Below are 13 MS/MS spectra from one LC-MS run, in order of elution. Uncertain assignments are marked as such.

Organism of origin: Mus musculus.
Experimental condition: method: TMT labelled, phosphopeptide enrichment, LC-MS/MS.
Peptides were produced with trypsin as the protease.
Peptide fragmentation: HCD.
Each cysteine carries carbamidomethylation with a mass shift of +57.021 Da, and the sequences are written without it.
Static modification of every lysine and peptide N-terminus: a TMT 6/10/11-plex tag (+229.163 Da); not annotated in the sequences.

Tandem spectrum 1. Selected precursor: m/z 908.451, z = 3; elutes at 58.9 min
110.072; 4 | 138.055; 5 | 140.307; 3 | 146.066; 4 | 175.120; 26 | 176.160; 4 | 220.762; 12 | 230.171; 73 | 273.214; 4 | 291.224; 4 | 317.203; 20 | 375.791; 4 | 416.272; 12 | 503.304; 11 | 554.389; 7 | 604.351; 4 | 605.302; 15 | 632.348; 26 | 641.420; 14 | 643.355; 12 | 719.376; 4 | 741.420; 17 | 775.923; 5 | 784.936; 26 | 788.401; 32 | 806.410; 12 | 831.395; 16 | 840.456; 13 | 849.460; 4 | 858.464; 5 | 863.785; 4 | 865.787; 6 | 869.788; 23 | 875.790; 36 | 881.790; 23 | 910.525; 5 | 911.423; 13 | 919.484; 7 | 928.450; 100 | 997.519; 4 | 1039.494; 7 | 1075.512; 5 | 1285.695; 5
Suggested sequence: SVSESSPGDS(+79.97)PVKPPEGSSGAAR
Chance of being right: 95%
Backbone bonds with an ion: 13 of 22
Organism: Mus musculus
Matched peaks: y1 at 175.12 | y7 at 605.30 | y9 at 831.40 | y10 at 928.45 | y11 at 1285.70 | y11(2+) at 643.36 | y13(2+) at 741.42 | b1 at 317.20 | b2 at 416.27 | b3 at 503.30 | b4 at 632.35 | b5 at 719.38 | b6 at 806.41 | b9 at 1075.51 | y10-NH3 at 911.42 | y14-H3PO4(2+) at 775.92 | y19-H3PO4(2+) at 997.52 | b6-H2O at 788.40 | b13-H3PO4(2+) at 849.46 | a4 at 604.35 | precursor-H3PO4(3+) at 875.79 | PVK internal at 554.39 | intact tag at 230.17

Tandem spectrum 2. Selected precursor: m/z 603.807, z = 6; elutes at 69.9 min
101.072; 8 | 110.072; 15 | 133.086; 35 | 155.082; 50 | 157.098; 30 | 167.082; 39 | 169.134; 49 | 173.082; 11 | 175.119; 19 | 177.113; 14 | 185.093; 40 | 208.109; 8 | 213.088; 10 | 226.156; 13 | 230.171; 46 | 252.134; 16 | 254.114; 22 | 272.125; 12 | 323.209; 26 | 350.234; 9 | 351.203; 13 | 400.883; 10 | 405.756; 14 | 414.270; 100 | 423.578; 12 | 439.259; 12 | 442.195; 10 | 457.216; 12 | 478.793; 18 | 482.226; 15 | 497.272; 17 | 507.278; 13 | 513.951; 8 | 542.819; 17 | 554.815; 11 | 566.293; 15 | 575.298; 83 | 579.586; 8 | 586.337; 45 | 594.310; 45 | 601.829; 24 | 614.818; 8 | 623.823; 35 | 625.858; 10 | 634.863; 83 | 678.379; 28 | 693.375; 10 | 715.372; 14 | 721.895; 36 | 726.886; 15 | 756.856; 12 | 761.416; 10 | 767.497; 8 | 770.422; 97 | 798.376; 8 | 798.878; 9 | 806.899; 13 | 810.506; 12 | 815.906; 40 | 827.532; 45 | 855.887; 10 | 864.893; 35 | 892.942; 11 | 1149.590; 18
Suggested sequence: YGGSVGSRSS(+79.97)PPATDPGPVPSSPSQEPPTKR
Chance of being right: 70%
Could also be: YGGSVGSRS(+79.97)SPPATDPGPVPSSPSQEPPTKR (confidence 25%); YGGSVGS(+79.97)RSSPPATDPGPVPSSPSQEPPTKR (confidence 5%)
Same sequence; the site is what is uncertain.
Organism: Mus musculus
Matched peaks, assuming the first: y1 at 175.12 | y5 at 827.53 | y5(2+) at 414.27 | y6(2+) at 478.79 | y7(2+) at 542.82 | y8(2+) at 586.34 | y9(2+) at 634.86 | y9(3+) at 423.58 | y10(2+) at 678.38 | y11(2+) at 721.90 | y12(2+) at 770.42 | y12(3+) at 513.95 | b3 at 507.28 | b4 at 594.31 | b5 at 693.38 | b8(2+) at 497.27 | b13(2+) at 756.86 | b15(2+) at 864.89 | y5-NH3 at 810.51 | y5-NH3(2+) at 405.76 | y9-H2O(2+) at 625.86 | y12-H2O(2+) at 761.42 | b10-H3PO4 at 1149.59 | b10-H3PO4(2+) at 575.30 | b11-H3PO4(2+) at 623.82 | b14-H2O(2+) at 798.38 | b15-H3PO4(2+) at 815.91 | b15-H2O(2+) at 855.89 | b17-H3PO4(2+) at 892.94 | PG internal at 155.08 | VG internal at 157.10 | PS-H2O internal at 167.08 | PS internal at 185.09 | DP internal at 213.09 | PGP internal at 252.13 | PSS-H2O internal at 254.11 | PSS internal at 272.13 | PGPV internal at 351.20 | PSQE internal at 442.20 | PPATD internal at 482.23 | immonium Q at 101.07 | intact tag at 230.17 | b14-H2O(2+) isotope at 798.88

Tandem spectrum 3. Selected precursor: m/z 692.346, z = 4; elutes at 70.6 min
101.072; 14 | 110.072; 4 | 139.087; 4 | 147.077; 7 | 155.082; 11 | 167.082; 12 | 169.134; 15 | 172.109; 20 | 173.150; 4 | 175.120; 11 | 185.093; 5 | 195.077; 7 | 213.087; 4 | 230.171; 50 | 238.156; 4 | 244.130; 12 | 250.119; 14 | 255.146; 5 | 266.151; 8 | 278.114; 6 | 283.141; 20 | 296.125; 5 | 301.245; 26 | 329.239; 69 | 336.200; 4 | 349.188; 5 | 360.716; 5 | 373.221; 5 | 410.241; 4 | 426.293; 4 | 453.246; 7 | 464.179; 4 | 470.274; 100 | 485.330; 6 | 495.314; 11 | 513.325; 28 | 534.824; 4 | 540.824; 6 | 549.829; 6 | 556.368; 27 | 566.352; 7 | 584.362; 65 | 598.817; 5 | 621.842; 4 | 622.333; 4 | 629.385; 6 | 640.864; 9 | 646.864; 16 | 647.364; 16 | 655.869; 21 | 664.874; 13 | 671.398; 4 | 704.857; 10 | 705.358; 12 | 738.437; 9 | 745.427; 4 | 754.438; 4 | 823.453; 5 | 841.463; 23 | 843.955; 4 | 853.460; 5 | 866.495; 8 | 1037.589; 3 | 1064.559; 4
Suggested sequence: VPSAPGQES(+79.97)PVPDTKST(+79.97)PPTR
Chance of being right: 60%
Could also be: VPSAPGQES(+79.97)PVPDTKS(+79.97)TPPTR (confidence 25%); VPSAPGQES(+79.97)PVPDT(+79.97)KSTPPTR (confidence 15%)
Same sequence; the site is what is uncertain.
Organism: Mus musculus
Matched peaks, assuming the first: y1 at 175.12 | y3 at 373.22 | y4 at 470.27 | y8(2+) at 598.82 | y10(2+) at 704.86 | b1 at 329.24 | b2 at 426.29 | b3 at 513.33 | b4 at 584.36 | b6 at 738.44 | b7 at 866.50 | y4-NH3 at 453.25 | y8-H3PO4(2+) at 549.83 | y10-H3PO4(2+) at 655.87 | b3-H2O at 495.31 | b4-H2O at 566.35 | b9-H3PO4 at 1064.56 | a1 at 301.25 | a3 at 485.33 | a4 at 556.37 | PG internal at 155.08 | PS-H2O internal at 167.08 | PS internal at 185.09 | PD internal at 213.09 | PGQ internal at 283.14 | PDTK internal at 671.40 | immonium Q at 101.07 | intact tag at 230.17 | y10(2+) isotope at 705.36

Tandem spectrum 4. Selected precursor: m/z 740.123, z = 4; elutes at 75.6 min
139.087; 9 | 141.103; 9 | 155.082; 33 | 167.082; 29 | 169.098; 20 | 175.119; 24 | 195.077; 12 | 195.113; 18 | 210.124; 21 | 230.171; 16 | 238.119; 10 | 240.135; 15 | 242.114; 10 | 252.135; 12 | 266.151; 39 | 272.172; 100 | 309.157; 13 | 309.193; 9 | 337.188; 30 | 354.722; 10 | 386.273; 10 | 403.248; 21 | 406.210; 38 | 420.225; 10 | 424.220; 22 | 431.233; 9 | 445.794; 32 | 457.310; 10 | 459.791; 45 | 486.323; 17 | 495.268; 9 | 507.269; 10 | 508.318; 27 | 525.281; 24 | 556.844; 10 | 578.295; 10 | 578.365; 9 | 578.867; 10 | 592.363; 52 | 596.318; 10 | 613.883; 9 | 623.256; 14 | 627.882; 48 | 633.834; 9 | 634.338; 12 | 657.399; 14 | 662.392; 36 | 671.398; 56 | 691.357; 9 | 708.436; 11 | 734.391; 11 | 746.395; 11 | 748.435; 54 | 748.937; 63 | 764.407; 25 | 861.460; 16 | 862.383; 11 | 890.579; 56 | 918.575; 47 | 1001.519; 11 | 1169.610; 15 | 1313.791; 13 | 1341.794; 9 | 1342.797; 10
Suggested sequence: RAPPGPLPPAASPGPPAAS(+79.97)PPAAPSS(+79.97)PR
Chance of being right: 85%
Could also be: RAPPGPLPPAASPGPPAAS(+79.97)PPAAPS(+79.97)SPR (confidence 10%)
Same sequence; the site is what is uncertain.
Backbone bonds with an ion: 15 of 27
Organism: Mus musculus
Matched peaks, assuming the first: y1 at 175.12 | y2 at 272.17 | y5 at 623.26 | y8 at 862.38 | b1 at 386.27 | b2 at 457.31 | b5 at 708.44 | b5(2+) at 354.72 | b6(2+) at 403.25 | b7 at 918.58 | b7(2+) at 459.79 | b8(2+) at 508.32 | b9(2+) at 556.84 | b10(2+) at 592.36 | b11(2+) at 627.88 | b12 at 1341.79 | b12(2+) at 671.40 | b14(2+) at 748.44 | y5-H3PO4 at 525.28 | y6-H3PO4 at 596.32 | y8-H3PO4 at 764.41 | y9-H3PO4 at 861.46 | y9-H3PO4(2+) at 431.23 | b12-H2O(2+) at 662.39 | a7 at 890.58 | a12 at 1313.79 | AP-CO internal at 141.10 | PG internal at 155.08 | AP internal at 169.10 | PP internal at 195.11 | PAA internal at 240.14 | SPG internal at 242.11 | PPG internal at 252.14 | APP internal at 266.15 | PPAA internal at 337.19 | PGPPA internal at 420.23 | PPAAS internal at 424.22 | intact tag at 230.17 | b14(2+) isotope at 748.94 | b12 isotope at 1342.80

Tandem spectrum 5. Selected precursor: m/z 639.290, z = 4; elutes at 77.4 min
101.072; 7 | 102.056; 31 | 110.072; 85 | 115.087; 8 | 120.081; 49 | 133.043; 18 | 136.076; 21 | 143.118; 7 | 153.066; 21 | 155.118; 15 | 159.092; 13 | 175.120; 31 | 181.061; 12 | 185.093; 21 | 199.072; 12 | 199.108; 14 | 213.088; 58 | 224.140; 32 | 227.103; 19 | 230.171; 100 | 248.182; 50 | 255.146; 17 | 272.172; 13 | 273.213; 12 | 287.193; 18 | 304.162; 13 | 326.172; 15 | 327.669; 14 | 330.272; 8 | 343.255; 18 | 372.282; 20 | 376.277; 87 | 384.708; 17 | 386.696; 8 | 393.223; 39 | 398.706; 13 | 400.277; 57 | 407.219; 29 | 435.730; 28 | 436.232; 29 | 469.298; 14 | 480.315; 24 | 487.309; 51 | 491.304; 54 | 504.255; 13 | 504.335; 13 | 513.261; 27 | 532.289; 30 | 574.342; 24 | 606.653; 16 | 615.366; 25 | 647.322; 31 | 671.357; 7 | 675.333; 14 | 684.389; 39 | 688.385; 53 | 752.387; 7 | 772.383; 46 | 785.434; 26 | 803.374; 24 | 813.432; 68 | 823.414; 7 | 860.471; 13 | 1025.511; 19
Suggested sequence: GISQS(+79.97)EPDLSCM(+15.99)TANM(+15.99)DK
Chance of being right: 98%
Backbone bonds with an ion: 8 of 17
Organism: Mus musculus
Matched peaks: y1 at 376.28 | y2 at 491.30 | y4 at 752.39 | y5 at 823.41 | b1 at 287.19 | b2 at 400.28 | b3 at 487.31 | b4 at 615.37 | y3-CH4SO at 574.34 | y4-CH4SO at 688.39 | y6-CH4SO at 860.47 | b3-H2O at 469.30 | b5-H3PO4 at 684.39 | b6-H3PO4 at 813.43 | b8-H3PO4 at 1025.51 | a2 at 372.28 | PDL internal at 326.17 | immonium Q at 101.07 | immonium E at 102.06 | immonium C(cam) at 133.04 | intact tag at 230.17

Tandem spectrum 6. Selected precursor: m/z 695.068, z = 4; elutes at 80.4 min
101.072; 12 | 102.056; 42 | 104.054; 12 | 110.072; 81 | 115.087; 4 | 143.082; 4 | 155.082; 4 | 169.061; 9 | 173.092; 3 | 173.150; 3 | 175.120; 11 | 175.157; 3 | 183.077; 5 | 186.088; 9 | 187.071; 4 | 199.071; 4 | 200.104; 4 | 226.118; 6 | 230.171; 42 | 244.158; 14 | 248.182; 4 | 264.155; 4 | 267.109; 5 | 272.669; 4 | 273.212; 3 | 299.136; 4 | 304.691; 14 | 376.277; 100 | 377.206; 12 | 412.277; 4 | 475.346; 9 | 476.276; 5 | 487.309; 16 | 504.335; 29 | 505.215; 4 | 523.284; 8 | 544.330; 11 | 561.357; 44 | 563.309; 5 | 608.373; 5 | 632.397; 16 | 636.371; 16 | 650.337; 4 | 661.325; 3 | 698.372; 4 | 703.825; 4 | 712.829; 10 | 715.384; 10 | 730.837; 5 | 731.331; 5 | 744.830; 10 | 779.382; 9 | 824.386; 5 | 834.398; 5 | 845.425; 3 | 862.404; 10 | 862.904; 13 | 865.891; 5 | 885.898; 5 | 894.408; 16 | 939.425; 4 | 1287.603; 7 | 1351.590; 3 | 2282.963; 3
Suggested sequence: M(+15.99)VSSEGS(+79.97)TESEHLEGMEAGQK
Chance of being right: 45%
Could also be: M(+15.99)VSSEGSTES(+79.97)EHLEGMEAGQK (confidence 30%); M(+15.99)VSSEGST(+79.97)ESEHLEGMEAGQK (confidence 25%)
Same sequence; the site is what is uncertain.
Organism: Mus musculus
Matched peaks, assuming the first: y1 at 376.28 | y2 at 504.34 | y3 at 561.36 | y4 at 632.40 | b1 at 377.21 | b2 at 476.28 | b3 at 563.31 | b4 at 650.34 | b5 at 779.38 | y2-NH3 at 487.31 | y2-NH3(2+) at 244.16 | y3-NH3 at 544.33 | y3-NH3(2+) at 272.67 | b2-CH4SO at 412.28 | b5-CH4SO at 715.38 | b11-H3PO4 at 1351.59 | b12-H3PO4(2+) at 744.83 | b14-H3PO4(2+) at 865.89 | b15-H3PO4(2+) at 894.41 | EG-H2O internal at 169.06 | GQ internal at 186.09 | EG internal at 187.07 | EH internal at 267.11 | immonium Q at 101.07 | immonium E at 102.06 | immonium M at 104.05 | immonium H at 110.07 | intact tag at 230.17

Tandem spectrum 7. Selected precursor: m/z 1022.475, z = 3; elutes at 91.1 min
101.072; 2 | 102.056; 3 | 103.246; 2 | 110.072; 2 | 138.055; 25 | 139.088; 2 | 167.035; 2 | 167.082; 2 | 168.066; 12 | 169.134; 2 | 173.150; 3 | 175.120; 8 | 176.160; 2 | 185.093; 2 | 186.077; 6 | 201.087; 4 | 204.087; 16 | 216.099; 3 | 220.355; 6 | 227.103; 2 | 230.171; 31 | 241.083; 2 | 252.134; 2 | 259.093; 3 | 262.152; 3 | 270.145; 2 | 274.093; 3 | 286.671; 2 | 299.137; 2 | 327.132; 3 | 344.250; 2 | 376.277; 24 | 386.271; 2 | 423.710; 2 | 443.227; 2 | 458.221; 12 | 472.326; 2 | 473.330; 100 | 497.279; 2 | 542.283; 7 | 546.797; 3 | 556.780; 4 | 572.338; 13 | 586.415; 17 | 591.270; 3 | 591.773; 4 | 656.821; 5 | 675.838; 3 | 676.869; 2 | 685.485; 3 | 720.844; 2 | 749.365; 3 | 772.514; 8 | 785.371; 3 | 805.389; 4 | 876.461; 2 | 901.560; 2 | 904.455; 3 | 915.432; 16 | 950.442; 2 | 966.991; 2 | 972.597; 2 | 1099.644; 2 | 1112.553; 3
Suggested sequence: RADNCS(+79.97)PVAEEETTGS(+79.97)AESVLPK
Chance of being right: 50%
Could also be: RADNCS(+79.97)PVAEEETT(+79.97)GSAESVLPK (confidence 30%); RADNCS(+79.97)PVAEEET(+79.97)TGSAESVLPK (confidence 20%)
Same sequence; the site is what is uncertain.
Organism: Mus musculus
Matched peaks, assuming the first: y1 at 376.28 | y2 at 473.33 | y3 at 586.42 | y4 at 685.49 | y5 at 772.51 | y6 at 901.56 | y7 at 972.60 | b1 at 386.27 | b3 at 572.34 | b3(2+) at 286.67 | b5(2+) at 423.71 | b6-H3PO4 at 915.43 | b6-H3PO4(2+) at 458.22 | b11-H3PO4(2+) at 720.84 | b12-H3PO4(2+) at 785.37 | AE internal at 201.09 | EE-H2O internal at 241.08 | EE internal at 259.09 | immonium E at 102.06 | intact tag at 230.17

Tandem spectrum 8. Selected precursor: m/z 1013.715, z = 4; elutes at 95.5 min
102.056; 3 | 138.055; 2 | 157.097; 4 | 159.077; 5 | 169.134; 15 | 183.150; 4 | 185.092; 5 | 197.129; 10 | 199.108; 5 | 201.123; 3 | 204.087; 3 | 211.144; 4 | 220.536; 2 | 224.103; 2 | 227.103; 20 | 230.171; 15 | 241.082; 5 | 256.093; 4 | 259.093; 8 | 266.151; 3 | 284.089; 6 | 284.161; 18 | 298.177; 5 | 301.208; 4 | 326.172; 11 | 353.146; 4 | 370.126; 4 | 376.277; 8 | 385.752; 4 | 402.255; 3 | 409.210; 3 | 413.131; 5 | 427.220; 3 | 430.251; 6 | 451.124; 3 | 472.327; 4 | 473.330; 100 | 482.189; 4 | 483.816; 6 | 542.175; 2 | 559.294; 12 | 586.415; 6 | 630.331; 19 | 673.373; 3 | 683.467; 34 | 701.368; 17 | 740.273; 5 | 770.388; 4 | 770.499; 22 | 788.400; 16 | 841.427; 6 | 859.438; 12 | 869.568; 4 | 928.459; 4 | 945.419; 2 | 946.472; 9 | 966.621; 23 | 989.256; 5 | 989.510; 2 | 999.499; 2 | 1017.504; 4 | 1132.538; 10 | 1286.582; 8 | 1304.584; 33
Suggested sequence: AEEAASASADGDPSGEEEEPEVTSS(+79.97)DTGAPVSPLPK
Chance of being right: 20%
Could also be: AEEAASASADGDPS(+79.97)GEEEEPEVTSSDTGAPVSPLPK (confidence 20%); AEEAASASADGDPSGEEEEPEVTS(+79.97)SDTGAPVSPLPK (confidence 20%); AEEAASASADGDPSGEEEEPEVTSSDT(+79.97)GAPVSPLPK (confidence 15%); another sequence or form (confidence 25%)
Same sequence; the site is what is uncertain.
Organism: Mus musculus
Matched peaks, assuming the first: y1 at 376.28 | y2 at 473.33 | y3 at 586.42 | y4 at 683.47 | y5 at 770.50 | y5(2+) at 385.75 | y6 at 869.57 | y7 at 966.62 | y7(2+) at 483.82 | b1 at 301.21 | b2 at 430.25 | b3 at 559.29 | b4 at 630.33 | b5 at 701.37 | b6 at 788.40 | b7 at 859.44 | b8 at 946.47 | b9 at 1017.50 | b10 at 1132.54 | b12 at 1304.58 | b6-H2O at 770.39 | b7-H2O at 841.43 | b8-H2O at 928.46 | b9-H2O at 999.50 | b12-H2O at 1286.58 | a2 at 402.26 | a5 at 673.37 | a9 at 989.51 | PS-CO internal at 157.10 | AS internal at 159.08 | PV-CO internal at 169.13 | PL-CO internal at 183.15 | PS internal at 185.09 | PV internal at 197.13 | EP-CO internal at 199.11 | VT internal at 201.12 | PL internal at 211.14 | EP internal at 227.10 | EE-H2O internal at 241.08 | EE internal at 259.09 | PVS-H2O internal at 266.15 | PVS internal at 284.16 | SPL internal at 298.18 | PEV internal at 326.17 | PEVT internal at 427.22 | immonium E at 102.06 | intact tag at 230.17

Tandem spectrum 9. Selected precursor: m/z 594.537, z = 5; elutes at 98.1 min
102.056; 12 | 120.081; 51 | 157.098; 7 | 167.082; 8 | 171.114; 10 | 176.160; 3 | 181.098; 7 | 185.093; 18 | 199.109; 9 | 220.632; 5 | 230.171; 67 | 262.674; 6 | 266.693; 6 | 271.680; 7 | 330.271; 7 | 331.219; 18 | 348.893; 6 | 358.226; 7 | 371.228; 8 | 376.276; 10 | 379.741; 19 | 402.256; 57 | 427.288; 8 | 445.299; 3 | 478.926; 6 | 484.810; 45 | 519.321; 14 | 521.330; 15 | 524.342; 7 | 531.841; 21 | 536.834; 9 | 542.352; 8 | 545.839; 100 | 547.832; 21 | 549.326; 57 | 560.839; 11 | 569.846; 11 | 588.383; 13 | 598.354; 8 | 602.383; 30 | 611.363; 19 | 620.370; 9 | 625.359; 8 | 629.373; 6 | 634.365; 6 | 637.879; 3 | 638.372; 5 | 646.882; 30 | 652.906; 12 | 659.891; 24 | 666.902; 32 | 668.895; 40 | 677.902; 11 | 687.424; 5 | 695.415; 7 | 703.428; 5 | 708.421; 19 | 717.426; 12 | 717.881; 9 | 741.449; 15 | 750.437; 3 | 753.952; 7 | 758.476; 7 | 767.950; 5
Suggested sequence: TAFPSKLETTPTTS(+79.97)PLPERK
Chance of being right: 98%
Backbone bonds with an ion: 12 of 19
Organism: Mus musculus
Matched peaks: y1 at 376.28 | y2(2+) at 266.69 | y4 at 758.48 | y4(2+) at 379.74 | y6(2+) at 484.81 | y10(2+) at 717.88 | y10(3+) at 478.93 | b1 at 331.22 | b2 at 402.26 | b3 at 549.33 | b6(2+) at 545.84 | b7(2+) at 602.38 | b8(2+) at 666.90 | b9(2+) at 717.43 | b10(2+) at 767.95 | y4-NH3 at 741.45 | y4-NH3(2+) at 371.23 | y7-H3PO4(2+) at 519.32 | y8-H3PO4(2+) at 569.85 | y9-H3PO4(2+) at 620.37 | y10-H3PO4(2+) at 668.90 | b6-H2O(2+) at 536.83 | b9-H2O(2+) at 708.42 | a3 at 521.33 | PS-CO internal at 157.10 | PS-H2O internal at 167.08 | TP-CO internal at 171.11 | TP-H2O internal at 181.10 | PS internal at 185.09 | TP internal at 199.11 | SK-H2O internal at 427.29 | SK internal at 445.30 | PSK-H2O internal at 524.34 | PSK internal at 542.35 | SKLE internal at 687.42 | immonium E at 102.06 | immonium F at 120.08 | intact tag at 230.17

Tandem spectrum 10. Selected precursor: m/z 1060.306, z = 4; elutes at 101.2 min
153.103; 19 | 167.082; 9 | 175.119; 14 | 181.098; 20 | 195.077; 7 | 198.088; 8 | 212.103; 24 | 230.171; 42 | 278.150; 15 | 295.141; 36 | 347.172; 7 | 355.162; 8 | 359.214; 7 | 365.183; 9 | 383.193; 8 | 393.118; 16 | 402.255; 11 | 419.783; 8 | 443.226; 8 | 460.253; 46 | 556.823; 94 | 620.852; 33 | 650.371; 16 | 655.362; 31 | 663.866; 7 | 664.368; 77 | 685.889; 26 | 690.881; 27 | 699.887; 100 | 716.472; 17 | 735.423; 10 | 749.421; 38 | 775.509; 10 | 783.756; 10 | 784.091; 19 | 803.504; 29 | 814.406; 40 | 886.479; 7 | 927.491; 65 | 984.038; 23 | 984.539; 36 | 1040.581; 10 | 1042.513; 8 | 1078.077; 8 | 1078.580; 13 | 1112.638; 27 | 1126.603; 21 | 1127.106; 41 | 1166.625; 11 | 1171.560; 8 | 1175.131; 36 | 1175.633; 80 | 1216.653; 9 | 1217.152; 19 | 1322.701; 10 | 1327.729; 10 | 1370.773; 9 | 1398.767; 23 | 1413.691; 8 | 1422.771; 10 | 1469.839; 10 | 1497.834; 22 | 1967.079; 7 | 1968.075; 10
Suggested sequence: EKSPPDQSAVPNT(+79.97)PPSTPVKLEEDLPQEPTSR
Chance of being right: 99%
Backbone bonds with an ion: 19 of 31
Organism: Mus musculus
Matched peaks: y1 at 175.12 | y4 at 460.25 | y7 at 814.41 | y8 at 927.49 | y9 at 1042.51 | y10 at 1171.56 | y12 at 1413.69 | y15 at 1967.08 | y15(2+) at 984.04 | y17(2+) at 1078.08 | y18(2+) at 1126.60 | y19(2+) at 1175.13 | y19(3+) at 783.76 | b1 at 359.21 | b2 at 716.47 | b3 at 803.50 | b3(2+) at 402.26 | b6 at 1112.64 | b6(2+) at 556.82 | b7(2+) at 620.85 | b8 at 1327.73 | b8(2+) at 664.37 | b9 at 1398.77 | b9(2+) at 699.89 | b10 at 1497.83 | b10(2+) at 749.42 | y4-NH3 at 443.23 | y19-NH3(2+) at 1166.63 | y20-H3PO4(2+) at 1216.65 | b8-H2O(2+) at 655.36 | b9-H2O(2+) at 690.88 | a3 at 775.51 | a9 at 1370.77 | a10 at 1469.84 | PN internal at 212.10 | PQE internal at 355.16 | PPST internal at 383.19 | PNT(+79.97) internal at 393.12 | intact tag at 230.17 | y19(3+) isotope at 784.09 | y15(2+) isotope at 984.54 | y17(2+) isotope at 1078.58 | y18(2+) isotope at 1127.11 | y19(2+) isotope at 1175.63 | y20-H3PO4(2+) isotope at 1217.15 | y15 isotope at 1968.08

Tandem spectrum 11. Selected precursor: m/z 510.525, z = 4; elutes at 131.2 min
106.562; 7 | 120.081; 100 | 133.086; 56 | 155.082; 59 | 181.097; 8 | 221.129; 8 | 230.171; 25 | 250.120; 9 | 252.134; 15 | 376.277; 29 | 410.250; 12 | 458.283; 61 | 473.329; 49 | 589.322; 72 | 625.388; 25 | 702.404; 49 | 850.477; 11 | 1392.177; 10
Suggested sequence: IDMIFT(+79.97)PGPPSTPK
Chance of being right: 40%
Could also be: IDMIFTPGPPST(+79.97)PK (confidence 35%); IDMIFTPGPPS(+79.97)TPK (confidence 15%)
Same sequence; the site is what is uncertain.
Organism: Mus musculus
Matched peaks, assuming the first: y1 at 376.28 | y2 at 473.33 | b2 at 458.28 | b3 at 589.32 | b4 at 702.40 | PG internal at 155.08 | PGP internal at 252.13 | immonium F at 120.08 | intact tag at 230.17

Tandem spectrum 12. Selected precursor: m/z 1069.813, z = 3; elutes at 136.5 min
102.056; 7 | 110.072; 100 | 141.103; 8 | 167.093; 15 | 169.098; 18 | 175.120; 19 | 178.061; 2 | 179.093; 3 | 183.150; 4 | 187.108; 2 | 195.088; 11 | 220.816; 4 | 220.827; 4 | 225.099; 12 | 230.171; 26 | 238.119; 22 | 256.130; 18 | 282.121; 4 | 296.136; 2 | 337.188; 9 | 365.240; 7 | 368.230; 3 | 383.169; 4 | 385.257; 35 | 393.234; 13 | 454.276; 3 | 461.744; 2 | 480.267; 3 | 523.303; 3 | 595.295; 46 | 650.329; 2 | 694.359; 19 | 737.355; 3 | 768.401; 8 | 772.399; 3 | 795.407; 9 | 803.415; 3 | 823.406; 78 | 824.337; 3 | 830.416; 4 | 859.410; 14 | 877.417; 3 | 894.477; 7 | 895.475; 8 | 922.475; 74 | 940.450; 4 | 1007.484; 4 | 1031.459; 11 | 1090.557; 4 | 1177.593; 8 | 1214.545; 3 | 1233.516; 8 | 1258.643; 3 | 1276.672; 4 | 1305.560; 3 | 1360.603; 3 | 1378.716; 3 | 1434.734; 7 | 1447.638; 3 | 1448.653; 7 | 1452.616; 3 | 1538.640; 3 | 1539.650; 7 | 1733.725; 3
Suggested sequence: YSDVEVPASVTGHSFASDGDSGTCS(+79.97)PLR
Chance of being right: 90%
Could also be: YSDVEVPASVTGHSFASDGDS(+79.97)GTCSPLR (confidence 5%)
Same sequence; the site is what is uncertain.
Backbone bonds with an ion: 12 of 27
Organism: Mus musculus
Matched peaks, assuming the first: y1 at 175.12 | y3 at 385.26 | b1 at 393.23 | b2 at 480.27 | b3 at 595.30 | b4 at 694.36 | b5 at 823.41 | b6 at 922.48 | b8 at 1090.56 | b9 at 1177.59 | b10 at 1276.67 | b12 at 1434.73 | y3-NH3 at 368.23 | y4-H3PO4 at 454.28 | y8-H3PO4 at 859.41 | y10-H3PO4 at 1031.46 | y12-H3PO4 at 1233.52 | a1 at 365.24 | a5 at 795.41 | a6 at 894.48 | PA-CO internal at 141.10 | GH-CO internal at 167.09 | PA internal at 169.10 | SV internal at 187.11 | GH internal at 195.09 | HS internal at 225.10 | PAS-H2O internal at 238.12 | PAS internal at 256.13 | GHS internal at 282.12 | TGH internal at 296.14 | TGHS internal at 383.17 | immonium E at 102.06 | immonium H at 110.07 | intact tag at 230.17

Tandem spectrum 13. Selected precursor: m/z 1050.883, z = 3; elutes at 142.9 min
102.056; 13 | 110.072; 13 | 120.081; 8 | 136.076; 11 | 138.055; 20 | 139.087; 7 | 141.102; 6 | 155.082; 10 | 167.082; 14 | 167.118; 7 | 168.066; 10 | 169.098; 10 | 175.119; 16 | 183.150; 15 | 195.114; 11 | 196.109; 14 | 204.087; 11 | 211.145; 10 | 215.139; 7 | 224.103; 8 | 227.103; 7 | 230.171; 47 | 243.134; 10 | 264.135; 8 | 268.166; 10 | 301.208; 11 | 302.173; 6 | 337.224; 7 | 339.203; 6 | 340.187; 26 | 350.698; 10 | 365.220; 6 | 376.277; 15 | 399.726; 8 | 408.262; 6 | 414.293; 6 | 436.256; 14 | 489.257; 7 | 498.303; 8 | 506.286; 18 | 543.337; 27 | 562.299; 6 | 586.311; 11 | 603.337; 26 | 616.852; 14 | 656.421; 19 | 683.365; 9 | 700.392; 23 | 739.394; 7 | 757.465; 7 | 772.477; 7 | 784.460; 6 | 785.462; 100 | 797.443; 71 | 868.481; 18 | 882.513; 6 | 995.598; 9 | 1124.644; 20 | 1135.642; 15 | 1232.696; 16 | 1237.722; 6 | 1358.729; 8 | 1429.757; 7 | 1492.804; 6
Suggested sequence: ALELEPLELEGSLAGS(+79.97)PPGLAPPPPPHR
Chance of being right: 90%
Backbone bonds with an ion: 17 of 27
Organism: Mus musculus
Matched peaks: y1 at 175.12 | y4 at 506.29 | y5 at 603.34 | y5(2+) at 302.17 | y6 at 700.39 | y6(2+) at 350.70 | y7 at 797.44 | y8 at 868.48 | y11 at 1135.64 | y12 at 1232.70 | y12(2+) at 616.85 | b1 at 301.21 | b2 at 414.29 | b3 at 543.34 | b4 at 656.42 | b5 at 785.46 | b6 at 882.51 | b7 at 995.60 | b8 at 1124.64 | b9 at 1237.72 | y4-NH3 at 489.26 | y5-NH3 at 586.31 | y6-NH3 at 683.37 | y14-H3PO4 at 1358.73 | y15-H3PO4 at 1429.76 | b12-H2O at 1492.80 | a5 at 757.47 | AP-CO internal at 141.10 | PG internal at 155.08 | PP-CO internal at 167.12 | AP internal at 169.10 | PL-CO internal at 183.15 | PP internal at 195.11 | PL internal at 211.15 | LE-CO internal at 215.14 | EP internal at 227.10 | LE internal at 243.13 | PGL internal at 268.17 | PGLA internal at 339.20 | LEP internal at 340.19 | PPGL internal at 365.22 | PPGLA internal at 436.26 | immonium E at 102.06 | immonium H at 110.07 | intact tag at 230.17